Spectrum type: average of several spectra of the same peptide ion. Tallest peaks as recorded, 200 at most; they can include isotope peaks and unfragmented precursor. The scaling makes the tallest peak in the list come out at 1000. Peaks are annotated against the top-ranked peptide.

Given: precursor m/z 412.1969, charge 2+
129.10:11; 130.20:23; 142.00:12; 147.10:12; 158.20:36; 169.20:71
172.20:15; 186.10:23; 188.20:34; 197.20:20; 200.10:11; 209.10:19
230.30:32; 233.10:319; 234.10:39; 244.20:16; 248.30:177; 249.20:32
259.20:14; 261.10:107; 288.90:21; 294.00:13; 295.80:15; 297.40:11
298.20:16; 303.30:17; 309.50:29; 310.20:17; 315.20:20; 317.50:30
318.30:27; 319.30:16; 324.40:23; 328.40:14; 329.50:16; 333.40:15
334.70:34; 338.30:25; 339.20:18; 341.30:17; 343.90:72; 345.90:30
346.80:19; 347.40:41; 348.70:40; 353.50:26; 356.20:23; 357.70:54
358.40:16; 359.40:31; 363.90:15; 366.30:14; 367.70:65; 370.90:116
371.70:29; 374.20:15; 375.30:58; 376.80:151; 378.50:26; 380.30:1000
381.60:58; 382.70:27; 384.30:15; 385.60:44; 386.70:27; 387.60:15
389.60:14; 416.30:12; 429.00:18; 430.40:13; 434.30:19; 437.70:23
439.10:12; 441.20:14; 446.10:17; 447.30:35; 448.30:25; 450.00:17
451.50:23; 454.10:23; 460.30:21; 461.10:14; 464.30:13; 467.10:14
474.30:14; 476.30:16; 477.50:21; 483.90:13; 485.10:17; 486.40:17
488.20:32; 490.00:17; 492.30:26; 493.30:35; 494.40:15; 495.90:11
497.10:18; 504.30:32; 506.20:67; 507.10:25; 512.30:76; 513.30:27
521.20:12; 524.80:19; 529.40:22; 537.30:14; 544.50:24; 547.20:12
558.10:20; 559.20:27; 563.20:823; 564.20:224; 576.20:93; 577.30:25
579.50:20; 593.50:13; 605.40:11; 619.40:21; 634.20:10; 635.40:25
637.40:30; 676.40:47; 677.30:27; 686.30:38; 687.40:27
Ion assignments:
a2	233.10
y2	248.30
b2	261.10
b4	447.30
y4-H2O	488.20
y4	506.20
y4 M+1	507.10
y5	563.20
y5 M+1	564.20
b5	576.20
b5 M+1	577.30
y6	676.40
Sequences that fit: {"M[Oxidation]IGEETK": 0.99}
Mods: oxidation on M1 | Chemical formula: C33H58N8O14S | Species: Escherichia coli | Residues whose order the peaks leave open: T6-K7

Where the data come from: Sample: Escherichia coli. The fragmentation method was CID. The fragment scans are low resolution (about ±0.5 m/z).